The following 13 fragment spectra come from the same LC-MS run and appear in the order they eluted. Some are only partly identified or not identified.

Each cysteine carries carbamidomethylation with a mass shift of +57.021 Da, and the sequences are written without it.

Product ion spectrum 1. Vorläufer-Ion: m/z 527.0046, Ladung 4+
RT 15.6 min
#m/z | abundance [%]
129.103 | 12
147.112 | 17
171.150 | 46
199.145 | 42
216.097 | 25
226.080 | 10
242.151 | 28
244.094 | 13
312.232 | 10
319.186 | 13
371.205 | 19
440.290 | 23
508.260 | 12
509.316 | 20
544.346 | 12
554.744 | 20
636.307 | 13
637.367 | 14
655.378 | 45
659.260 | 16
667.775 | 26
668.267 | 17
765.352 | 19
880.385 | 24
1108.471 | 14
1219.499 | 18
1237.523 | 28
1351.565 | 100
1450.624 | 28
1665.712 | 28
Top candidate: VVIQSQVNENNDEQHSHK [very strong]
Mass error: -1.9 ppm
Backbone bonds with an ion: 12 of 17
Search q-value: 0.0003
Fragment assignments:
y11: 1351.565
a2: 171.150
b6: 655.378
b2: 199.145
y10: 1237.523
y12: 1450.624
y14: 1665.712
internal IQ: 242.151
y11-NH3²⁺: 667.775
internal QS: 216.097
y7: 880.385
b4: 440.290
b5-H2O: 509.316
y9²⁺: 554.744
y3: 371.205
y6: 765.352
y10-H2O: 1219.499
y1: 147.112
b6-H2O: 637.367
y9: 1108.471
internal NE: 244.094
y1-H2O: 129.103
y4: 508.260
internal NE-H2O: 226.080
b3: 312.232

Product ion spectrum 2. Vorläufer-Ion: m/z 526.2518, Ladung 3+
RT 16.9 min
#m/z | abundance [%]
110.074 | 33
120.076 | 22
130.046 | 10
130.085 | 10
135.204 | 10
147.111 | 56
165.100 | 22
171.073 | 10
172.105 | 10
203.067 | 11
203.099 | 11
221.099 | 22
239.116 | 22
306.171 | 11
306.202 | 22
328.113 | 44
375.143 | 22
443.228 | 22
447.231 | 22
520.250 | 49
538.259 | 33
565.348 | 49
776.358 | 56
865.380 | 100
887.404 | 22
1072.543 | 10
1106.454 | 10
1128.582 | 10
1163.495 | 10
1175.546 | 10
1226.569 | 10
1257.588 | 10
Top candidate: HTLEGPDDM[Oxidation]PAHIK [strong]
Mass error: -1.0 ppm
Backbone bonds with an ion: 5 of 13
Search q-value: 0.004
Fragment assignments:
b8: 865.380
y1: 147.111
y9²⁺: 520.250
y5: 565.348
internal PDD: 328.113
H immonium: 110.074
b5: 538.259
b2-H2O: 221.099
b2: 239.116
y1-NH3: 130.085

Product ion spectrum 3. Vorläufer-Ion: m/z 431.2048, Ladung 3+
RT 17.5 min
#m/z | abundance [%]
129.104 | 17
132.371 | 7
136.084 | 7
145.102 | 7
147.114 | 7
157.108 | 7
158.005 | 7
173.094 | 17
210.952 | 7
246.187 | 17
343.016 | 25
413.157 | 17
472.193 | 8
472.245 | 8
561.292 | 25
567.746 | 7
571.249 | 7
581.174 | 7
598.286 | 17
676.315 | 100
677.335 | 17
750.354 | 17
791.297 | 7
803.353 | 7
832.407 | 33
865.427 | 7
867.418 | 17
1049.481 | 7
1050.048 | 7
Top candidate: ATASEGVDAEDVK [strong]
Mass error: -1.1 ppm
Backbone bonds with an ion: 6 of 12
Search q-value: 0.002
Fragment assignments:
y6: 676.315
y8: 832.407
y5: 561.292
y1-H2O: 129.104
b2: 173.094
y2: 246.187
b7-H2O: 598.286
y4-H2O: 472.245
y1: 147.114

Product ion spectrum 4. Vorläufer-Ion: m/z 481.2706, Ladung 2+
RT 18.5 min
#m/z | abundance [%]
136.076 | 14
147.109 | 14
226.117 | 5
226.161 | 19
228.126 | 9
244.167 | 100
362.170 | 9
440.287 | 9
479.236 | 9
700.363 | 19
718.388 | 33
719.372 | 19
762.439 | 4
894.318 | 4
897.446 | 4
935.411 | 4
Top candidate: YPTLKDPK [moderate]
Fragment assignments:
y2: 244.167
b6: 718.388
b6-H2O: 700.363
Y immonium: 136.076
b3: 362.170
internal PTLK: 440.287

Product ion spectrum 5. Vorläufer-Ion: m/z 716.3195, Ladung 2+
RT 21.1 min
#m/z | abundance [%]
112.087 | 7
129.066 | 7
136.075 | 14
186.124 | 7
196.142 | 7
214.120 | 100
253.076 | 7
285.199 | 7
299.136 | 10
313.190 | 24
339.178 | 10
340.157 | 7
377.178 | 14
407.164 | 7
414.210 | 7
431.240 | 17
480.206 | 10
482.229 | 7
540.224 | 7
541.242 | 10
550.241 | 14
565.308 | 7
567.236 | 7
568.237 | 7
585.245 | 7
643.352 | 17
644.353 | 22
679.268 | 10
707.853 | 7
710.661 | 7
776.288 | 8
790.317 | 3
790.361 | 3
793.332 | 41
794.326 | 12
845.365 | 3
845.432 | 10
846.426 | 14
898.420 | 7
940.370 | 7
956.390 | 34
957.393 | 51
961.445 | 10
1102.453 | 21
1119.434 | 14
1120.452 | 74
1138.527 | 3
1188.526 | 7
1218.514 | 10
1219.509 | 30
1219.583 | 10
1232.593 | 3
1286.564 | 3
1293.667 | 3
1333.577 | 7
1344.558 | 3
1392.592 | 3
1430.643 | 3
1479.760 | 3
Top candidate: VNVYYNEASCGR [strong]
Mass error: -0.3 ppm
Backbone bonds with an ion: 5 of 11
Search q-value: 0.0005
Fragment assignments:
b2: 214.120
y7: 793.332
y8: 956.390
b3: 313.190
Y immonium: 136.075
y5: 550.241
y9: 1119.434
y10: 1218.514
y7-NH3: 776.288
R-NH3 immonium: 112.087
a2: 186.124

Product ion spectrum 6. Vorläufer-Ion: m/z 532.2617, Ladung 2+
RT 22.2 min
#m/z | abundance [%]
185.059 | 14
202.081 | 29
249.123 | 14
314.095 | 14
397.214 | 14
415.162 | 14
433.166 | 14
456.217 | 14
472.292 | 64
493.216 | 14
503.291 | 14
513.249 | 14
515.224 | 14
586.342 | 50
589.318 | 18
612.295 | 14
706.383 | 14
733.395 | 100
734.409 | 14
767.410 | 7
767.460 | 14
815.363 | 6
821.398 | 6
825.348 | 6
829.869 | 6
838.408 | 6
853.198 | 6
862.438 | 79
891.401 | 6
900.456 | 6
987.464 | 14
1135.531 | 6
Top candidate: SNEFNPSLR [very strong]
Mass error: -0.5 ppm
Backbone bonds with an ion: 3 of 8
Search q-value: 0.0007
Fragment assignments:
y6: 733.395
y7: 862.438
y4: 472.292
b2: 202.081
b3-NH3: 314.095

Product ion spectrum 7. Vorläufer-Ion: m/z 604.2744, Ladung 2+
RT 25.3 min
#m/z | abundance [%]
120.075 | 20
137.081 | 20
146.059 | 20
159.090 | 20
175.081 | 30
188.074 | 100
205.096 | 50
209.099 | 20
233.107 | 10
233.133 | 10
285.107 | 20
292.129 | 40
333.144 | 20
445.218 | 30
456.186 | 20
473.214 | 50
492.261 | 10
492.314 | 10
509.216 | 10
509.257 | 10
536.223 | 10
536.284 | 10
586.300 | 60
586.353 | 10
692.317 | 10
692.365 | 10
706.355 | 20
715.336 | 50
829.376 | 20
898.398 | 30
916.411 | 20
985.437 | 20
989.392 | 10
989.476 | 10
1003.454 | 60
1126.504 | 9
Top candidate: HATYIENSSW [very strong]
Mass error: +3.1 ppm
Backbone bonds with an ion: 8 of 9
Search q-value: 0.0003
Fragment assignments:
b5: 586.300
b9: 1003.454
y1: 205.096
b4: 473.214
b6: 715.336
y2: 292.129
a4: 445.218
y7: 898.398
W immonium: 159.090
b2: 209.099
b7: 829.376
b8: 916.411
b9-H2O: 985.437

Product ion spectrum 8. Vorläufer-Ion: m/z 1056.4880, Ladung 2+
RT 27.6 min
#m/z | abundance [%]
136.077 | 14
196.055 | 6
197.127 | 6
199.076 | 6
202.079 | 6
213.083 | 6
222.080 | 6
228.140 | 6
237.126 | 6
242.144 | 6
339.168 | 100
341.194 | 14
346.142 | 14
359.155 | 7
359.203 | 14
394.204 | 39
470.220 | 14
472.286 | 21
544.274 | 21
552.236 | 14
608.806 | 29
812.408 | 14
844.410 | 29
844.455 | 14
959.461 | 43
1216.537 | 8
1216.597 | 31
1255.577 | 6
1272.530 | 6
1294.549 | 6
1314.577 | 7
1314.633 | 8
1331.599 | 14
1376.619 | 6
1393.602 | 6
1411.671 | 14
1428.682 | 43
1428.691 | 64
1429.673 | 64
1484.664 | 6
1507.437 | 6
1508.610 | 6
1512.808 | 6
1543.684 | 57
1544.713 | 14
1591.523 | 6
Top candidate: [Gln->pyro-Glu]-QLNMVDPDEKDSNGNLPSR [very strong]
Mass error: +1.2 ppm
Backbone bonds with an ion: 9 of 18
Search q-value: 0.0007
Fragment assignments:
b3: 339.168
y13+i: 1429.673
y14: 1543.684
y9: 959.461
y13: 1428.682
y11: 1216.597
y11²⁺: 608.806
y4: 472.286
y10²⁺: 544.274
y3-H2O: 341.194
internal MVD: 346.142
y3: 359.203
y12: 1331.599
y13-NH3: 1411.671
y12-NH3: 1314.577
a2: 197.127
b14-H2O: 1508.610

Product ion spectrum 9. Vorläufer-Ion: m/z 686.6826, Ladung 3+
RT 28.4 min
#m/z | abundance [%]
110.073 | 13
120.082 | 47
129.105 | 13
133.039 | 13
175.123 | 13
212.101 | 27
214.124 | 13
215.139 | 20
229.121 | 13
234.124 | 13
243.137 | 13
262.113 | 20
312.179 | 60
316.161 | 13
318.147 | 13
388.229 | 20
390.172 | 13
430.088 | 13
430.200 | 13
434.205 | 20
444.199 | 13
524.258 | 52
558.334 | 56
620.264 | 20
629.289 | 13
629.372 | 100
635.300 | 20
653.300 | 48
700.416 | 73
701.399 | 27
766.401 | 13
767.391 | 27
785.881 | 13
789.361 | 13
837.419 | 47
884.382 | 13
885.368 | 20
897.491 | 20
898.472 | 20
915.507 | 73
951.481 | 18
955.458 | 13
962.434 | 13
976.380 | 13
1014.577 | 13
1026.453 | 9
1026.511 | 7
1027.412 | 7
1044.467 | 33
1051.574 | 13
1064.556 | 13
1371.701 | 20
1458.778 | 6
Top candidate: GGPASVM[Oxidation]QSAAAVNTAAGLVNR [strong]
Mass error: -3.1 ppm
Backbone bonds with an ion: 7 of 21
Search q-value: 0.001
Fragment assignments:
y6: 629.372
y7: 700.416
y9: 915.507
y5: 558.334
b12: 1044.467
b3: 212.101
y3: 388.229
b10-NH3: 885.368
y9-H2O: 897.491
y9-NH3: 898.472
b10-H2O: 884.382
y10: 1014.577
b12-H2O: 1026.453

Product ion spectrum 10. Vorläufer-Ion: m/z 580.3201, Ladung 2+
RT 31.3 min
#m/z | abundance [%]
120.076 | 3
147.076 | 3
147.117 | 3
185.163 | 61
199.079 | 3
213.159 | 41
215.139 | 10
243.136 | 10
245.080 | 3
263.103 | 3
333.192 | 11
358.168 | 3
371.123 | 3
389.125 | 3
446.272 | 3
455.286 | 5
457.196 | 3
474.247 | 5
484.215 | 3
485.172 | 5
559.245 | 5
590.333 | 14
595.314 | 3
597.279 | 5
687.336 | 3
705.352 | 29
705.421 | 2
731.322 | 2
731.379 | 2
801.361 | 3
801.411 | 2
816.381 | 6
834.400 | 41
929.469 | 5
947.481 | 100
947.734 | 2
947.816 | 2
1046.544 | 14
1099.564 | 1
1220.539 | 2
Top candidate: LVLEDGSIWK [very strong]
Mass error: -2.4 ppm
Backbone bonds with an ion: 7 of 9
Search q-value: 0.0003
Fragment assignments:
y8: 947.481
a2: 185.163
b2: 213.159
y7: 834.400
y6: 705.352
y5: 590.333
y9: 1046.544
y2: 333.192
y7-H2O: 816.381
b4: 455.286
y8²⁺: 474.247
y8-H2O: 929.469
y3: 446.272
y6-H2O: 687.336

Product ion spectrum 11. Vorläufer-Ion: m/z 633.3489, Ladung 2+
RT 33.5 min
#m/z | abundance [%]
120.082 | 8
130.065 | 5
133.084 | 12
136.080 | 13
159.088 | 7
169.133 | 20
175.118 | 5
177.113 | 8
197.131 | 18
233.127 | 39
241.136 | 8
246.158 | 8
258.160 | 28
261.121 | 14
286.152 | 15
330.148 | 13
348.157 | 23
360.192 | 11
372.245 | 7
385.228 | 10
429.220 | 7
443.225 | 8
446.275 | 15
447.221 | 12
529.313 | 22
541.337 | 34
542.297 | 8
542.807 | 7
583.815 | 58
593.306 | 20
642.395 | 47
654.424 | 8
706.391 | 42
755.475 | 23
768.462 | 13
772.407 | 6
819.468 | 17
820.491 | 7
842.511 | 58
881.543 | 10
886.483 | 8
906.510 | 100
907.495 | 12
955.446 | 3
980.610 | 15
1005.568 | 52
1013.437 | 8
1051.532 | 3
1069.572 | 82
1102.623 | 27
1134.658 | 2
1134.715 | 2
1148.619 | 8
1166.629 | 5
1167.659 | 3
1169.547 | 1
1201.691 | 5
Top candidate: VPYSILM[Oxidation]SLAR [very strong]
Mass error: -1.3 ppm
Backbone bonds with an ion: 9 of 10
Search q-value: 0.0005
Fragment assignments:
y8: 906.510
y9: 1069.572
y10²⁺: 583.815
y8-CH4SO: 842.511
y9-CH4SO: 1005.568
y6-CH4SO: 642.395
y6: 706.391
internal PY-CO: 233.127
y10-CH4SO: 1102.623
internal PYS: 348.157
y7-CH4SO: 755.475
y5-CH4SO: 529.313
y5: 593.306
a2: 169.133
b2: 197.131
y7: 819.468
y4: 446.275
internal PY: 261.121
internal PYS-H2O: 330.148
b4: 447.221
b3: 360.192
y2: 246.158
b5-H2O: 542.297
y10-H2O: 1148.619
b4-H2O: 429.220
y1: 175.118
y10: 1166.629

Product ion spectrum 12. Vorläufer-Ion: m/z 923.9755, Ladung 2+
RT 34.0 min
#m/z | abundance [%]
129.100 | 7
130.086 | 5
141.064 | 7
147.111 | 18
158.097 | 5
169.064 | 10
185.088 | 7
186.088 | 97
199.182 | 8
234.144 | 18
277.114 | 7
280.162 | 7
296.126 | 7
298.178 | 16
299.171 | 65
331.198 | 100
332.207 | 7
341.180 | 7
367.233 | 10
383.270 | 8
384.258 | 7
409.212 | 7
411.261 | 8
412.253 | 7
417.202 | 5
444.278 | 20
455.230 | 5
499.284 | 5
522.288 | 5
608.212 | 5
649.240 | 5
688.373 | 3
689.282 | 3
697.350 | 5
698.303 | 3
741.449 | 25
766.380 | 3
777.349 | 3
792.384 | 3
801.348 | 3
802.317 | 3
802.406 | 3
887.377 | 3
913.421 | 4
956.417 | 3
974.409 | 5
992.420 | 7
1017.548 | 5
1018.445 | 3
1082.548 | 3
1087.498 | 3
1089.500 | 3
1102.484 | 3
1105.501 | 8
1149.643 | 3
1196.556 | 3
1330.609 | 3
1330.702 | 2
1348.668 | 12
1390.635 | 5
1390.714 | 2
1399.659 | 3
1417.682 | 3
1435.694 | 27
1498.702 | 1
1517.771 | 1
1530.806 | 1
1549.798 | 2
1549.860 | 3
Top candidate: ANLLSSEDFEPSLIPSK [very strong]
Mass error: +0.2 ppm
Backbone bonds with an ion: 10 of 16
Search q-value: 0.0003
Fragment assignments:
y3: 331.198
b2: 186.088
b3: 299.171
y13: 1435.694
y7: 741.449
y4: 444.278
y1: 147.111
y2: 234.144
internal PSL: 298.178
y12: 1348.668
b2-NH3: 169.064
internal PSLI: 411.261
b4: 412.253
y1-H2O: 129.100
a4: 384.258
b7-H2O: 697.350
y1-NH3: 130.086
b5: 499.284
y9: 1017.548
y14-NH3²⁺: 766.380
y13-H2O: 1417.682

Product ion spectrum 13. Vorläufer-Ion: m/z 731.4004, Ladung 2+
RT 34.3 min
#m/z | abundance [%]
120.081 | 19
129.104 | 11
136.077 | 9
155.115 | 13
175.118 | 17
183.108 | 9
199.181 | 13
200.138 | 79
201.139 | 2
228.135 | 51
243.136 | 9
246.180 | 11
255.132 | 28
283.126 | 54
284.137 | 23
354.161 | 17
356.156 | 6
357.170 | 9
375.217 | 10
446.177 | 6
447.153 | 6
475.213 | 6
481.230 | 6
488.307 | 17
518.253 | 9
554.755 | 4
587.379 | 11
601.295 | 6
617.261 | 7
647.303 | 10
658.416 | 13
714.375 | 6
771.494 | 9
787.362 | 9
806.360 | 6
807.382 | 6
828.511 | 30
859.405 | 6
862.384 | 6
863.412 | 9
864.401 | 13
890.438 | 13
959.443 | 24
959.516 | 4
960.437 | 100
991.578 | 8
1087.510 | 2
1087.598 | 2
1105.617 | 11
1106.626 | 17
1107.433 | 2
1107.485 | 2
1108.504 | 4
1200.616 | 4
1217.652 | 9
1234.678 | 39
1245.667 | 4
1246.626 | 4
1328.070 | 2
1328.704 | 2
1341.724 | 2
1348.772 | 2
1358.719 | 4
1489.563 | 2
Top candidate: NIENYGLAVLEVK [very strong]
Mass error: -0.9 ppm
Backbone bonds with an ion: 10 of 12
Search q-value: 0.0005
Fragment assignments:
a2: 200.138
b2: 228.135
y11: 1234.678
y8: 828.511
y4: 488.307
y6: 658.416
y1-H2O: 129.104
y2: 246.180
y5: 587.379
y10: 1105.617
y3: 375.217
Y immonium: 136.077
b3: 357.170
y7: 771.494
b7-NH3: 787.362
y11-NH3: 1217.652
y9: 991.578
b5-NH3: 617.261
b10: 1087.598

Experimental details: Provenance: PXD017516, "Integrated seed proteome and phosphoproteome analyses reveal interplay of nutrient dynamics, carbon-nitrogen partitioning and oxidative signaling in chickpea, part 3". Organism of origin: Cicer arietinum. Sample details: material: seed; extract: TiO2 phosphopeptide enrichment. Cleavage enzyme: trypsin. Note that the instrument was TripleTOF 6600.